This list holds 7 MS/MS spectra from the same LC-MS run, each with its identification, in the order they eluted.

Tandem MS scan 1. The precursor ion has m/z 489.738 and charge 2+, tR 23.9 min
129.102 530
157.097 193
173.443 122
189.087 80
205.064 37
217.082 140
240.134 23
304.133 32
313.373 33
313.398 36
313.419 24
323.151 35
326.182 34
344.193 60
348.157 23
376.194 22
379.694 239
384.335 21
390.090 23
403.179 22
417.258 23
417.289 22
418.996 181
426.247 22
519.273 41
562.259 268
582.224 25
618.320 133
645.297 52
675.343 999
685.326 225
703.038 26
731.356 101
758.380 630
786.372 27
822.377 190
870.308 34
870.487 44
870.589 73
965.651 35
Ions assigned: 618.320 [y5]; 675.343 [y6 +G]; 822.377 [y7 +M(ox)]; 157.097 [b2 +GV]; 304.133 [b3 +M(ox)]; 758.380 [y7-CH4SO]; 403.179 [y7-NH3++]; 240.134 [b3-CH4SO]; 129.102 [a2]; 189.087 [internal ES-CO]; 205.064 [internal M(ox)G]; 217.082 [internal ES]
Best hit: GVM(ox)GESNRL [90%]
Explained intensity: 62%
Species: Homo sapiens

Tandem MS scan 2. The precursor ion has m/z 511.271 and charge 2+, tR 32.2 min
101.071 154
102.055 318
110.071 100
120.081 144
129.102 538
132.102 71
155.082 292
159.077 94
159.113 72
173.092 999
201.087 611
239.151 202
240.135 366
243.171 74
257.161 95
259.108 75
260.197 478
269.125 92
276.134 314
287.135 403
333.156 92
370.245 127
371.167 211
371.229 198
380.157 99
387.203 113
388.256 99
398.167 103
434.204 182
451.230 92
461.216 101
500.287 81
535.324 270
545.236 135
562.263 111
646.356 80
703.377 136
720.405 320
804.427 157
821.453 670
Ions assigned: 132.102 [y1 +I]; 260.197 [y2 +K]; 388.256 [y3 +Q]; 535.324 [y4 +F]; 720.405 [y6 +GQ]; 821.453 [y7 +T]; 201.087 [b2 +AE]; 243.171 [y2-NH3]; 370.245 [y3-H2O]; 371.229 [y3-NH3]; 646.356 [y5-NH3]; 703.377 [y6-NH3]; 804.427 [y7-NH3]; 173.092 [a2]; 159.077 [internal TG]; 257.161 [internal QK]; 269.125 [internal TGQ-H2O]; 276.134 [internal QF]; 287.135 [internal TGQ]; 333.156 [internal GQF]; 434.204 [internal TGQF]; 461.216 [internal GQFQ]; 101.071 [imm. Q]; 102.055 [imm. E]; 120.081 [imm. F]
Best hit: AETGQFQKI [99%]
Explained intensity: 71%
Species: Homo sapiens

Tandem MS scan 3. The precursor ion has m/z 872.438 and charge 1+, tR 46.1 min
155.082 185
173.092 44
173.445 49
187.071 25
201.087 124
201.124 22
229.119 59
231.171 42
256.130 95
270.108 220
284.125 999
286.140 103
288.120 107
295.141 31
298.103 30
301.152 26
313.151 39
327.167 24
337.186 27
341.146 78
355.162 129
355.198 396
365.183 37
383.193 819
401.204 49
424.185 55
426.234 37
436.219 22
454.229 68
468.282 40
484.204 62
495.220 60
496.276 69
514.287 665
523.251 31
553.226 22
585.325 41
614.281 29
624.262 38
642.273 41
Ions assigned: 231.171 [y2 +VI]; 514.287 [y5 +PGE]; 585.325 [y6 +A]; 201.087 [b2 +AE]; 288.120 [b3 +S]; 642.273 [b7]; 496.276 [y5-H2O]; 341.146 [b4-H2O]; 495.220 [b6-H2O]; 624.262 [b7-H2O]; 173.092 [a2]; 614.281 [a7]; 256.130 [internal SAP]; 284.125 [internal PGE]; 286.140 [internal GEV]; 313.151 [internal SAPG]; 355.162 [internal APGE]; 383.193 [internal PGEV]
Best hit: AESAPGEVI [99%]
Explained intensity: 70%
Species: Homo sapiens

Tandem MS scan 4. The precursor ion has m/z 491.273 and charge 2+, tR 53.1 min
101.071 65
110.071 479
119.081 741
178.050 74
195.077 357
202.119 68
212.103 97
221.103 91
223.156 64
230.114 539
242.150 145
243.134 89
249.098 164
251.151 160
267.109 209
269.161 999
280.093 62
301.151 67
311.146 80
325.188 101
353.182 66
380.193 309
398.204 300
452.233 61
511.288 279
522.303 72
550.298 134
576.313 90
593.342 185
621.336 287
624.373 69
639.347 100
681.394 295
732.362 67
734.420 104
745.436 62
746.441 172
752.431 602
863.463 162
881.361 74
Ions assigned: 269.161 [y2 +HL]; 398.204 [y3 +E]; 511.288 [y4 +L]; 624.373 [y5 +L]; 681.394 [y6 +G]; 752.431 [y7 +A]; 230.114 [b2 +TQ]; 301.151 [b3 +A]; 251.151 [y2-H2O]; 380.193 [y3-H2O]; 734.420 [y7-H2O]; 863.463 [y8-NH3]; 212.103 [b2-H2O]; 202.119 [a2]; 242.150 [internal AGL]; 243.134 [internal LE]; 249.098 [internal EH-H2O]; 267.109 [internal EH]; 101.071 [imm. Q]; 110.071 [imm. H]
Best hit: TQAGLLEHL [95%]
Explained intensity: 64%
Species: Homo sapiens

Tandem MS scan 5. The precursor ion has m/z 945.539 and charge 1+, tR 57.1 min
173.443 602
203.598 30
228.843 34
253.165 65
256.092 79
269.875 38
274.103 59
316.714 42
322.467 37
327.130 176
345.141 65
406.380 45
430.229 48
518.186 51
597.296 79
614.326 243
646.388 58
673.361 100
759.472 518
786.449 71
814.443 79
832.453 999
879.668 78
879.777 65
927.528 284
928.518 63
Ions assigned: 759.472 [y7]; 274.103 [b3 +GES]; 345.141 [b4 +A]; 614.326 [b6 +LR]; 814.443 [b8 +SL]; 327.130 [b4-H2O]; 597.296 [b6-NH3]; 786.449 [a8]; 927.528 [prec-H2O]; 928.518 [prec-NH3]
Best hit: GESALRSLI [98%]
Explained intensity: 41%
Species: Homo sapiens

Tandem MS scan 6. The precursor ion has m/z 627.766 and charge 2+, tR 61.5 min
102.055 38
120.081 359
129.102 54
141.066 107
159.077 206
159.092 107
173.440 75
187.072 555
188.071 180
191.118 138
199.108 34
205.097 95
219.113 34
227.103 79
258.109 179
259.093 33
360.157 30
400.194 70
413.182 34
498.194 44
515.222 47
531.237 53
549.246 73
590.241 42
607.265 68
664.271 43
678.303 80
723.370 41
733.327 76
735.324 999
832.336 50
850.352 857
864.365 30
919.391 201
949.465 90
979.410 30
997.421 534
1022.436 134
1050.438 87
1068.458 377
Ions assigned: 205.097 [y1 +W]; 607.265 [y4 +RDM]; 678.303 [y5 +A]; 735.324 [y6 +G]; 850.352 [y7 +D]; 997.421 [y8 +F]; 1068.458 [y9 +A]; 187.072 [b2 +GE]; 258.109 [b3 +A]; 919.391 [b9]; 1050.438 [b10 +M]; 590.241 [y4-NH3]; 832.336 [y7-H2O]; 979.410 [y8-H2O]; 159.077 [a2]; 1022.436 [a10]; 191.118 [internal AF-CO]; 219.113 [internal AF]; 400.194 [internal DGAR]; 102.055 [imm. E]; 120.081 [imm. F]; 159.092 [imm. W]
Best hit: GEAFDGARDMW [99%]
Explained intensity: 82%

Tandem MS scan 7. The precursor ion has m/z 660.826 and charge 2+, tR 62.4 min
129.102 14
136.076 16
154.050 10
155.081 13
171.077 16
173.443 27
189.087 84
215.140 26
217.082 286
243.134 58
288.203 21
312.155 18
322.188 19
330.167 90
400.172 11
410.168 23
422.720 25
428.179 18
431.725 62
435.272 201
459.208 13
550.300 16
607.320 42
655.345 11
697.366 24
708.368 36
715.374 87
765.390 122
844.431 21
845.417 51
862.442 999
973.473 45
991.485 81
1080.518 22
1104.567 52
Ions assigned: 322.188 [y2 +RF]; 435.272 [y3 +L]; 550.300 [y4 +D]; 607.320 [y5 +G]; 708.368 [y6 +T]; 765.390 [y7 +G]; 862.442 [y8 +P]; 431.725 [y8++]; 991.485 [y9 +E]; 1104.567 [y10 +L]; 217.082 [b2 +SE]; 330.167 [b3 +L]; 459.208 [b4 +E]; 844.431 [y8-H2O]; 845.417 [y8-NH3]; 422.720 [y8-H2O++]; 973.473 [y9-H2O]; 312.155 [b3-H2O]; 189.087 [a2]; 155.081 [internal PG]; 215.140 [internal EL-CO]; 243.134 [internal EL]; 428.179 [internal PGTGD]
Best hit: SELEPGTGDLRF [99%]
Explained intensity: 89%
Species: Homo sapiens

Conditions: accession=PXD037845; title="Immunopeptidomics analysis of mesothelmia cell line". The sample was taken from Homo sapiens. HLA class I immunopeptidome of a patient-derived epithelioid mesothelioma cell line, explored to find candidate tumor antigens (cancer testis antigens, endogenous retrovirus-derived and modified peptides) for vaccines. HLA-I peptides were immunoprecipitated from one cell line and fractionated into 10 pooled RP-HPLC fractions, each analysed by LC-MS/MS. The peptides under study were measured in the absence of a protease digestion step. The instrument was Orbitrap Fusion.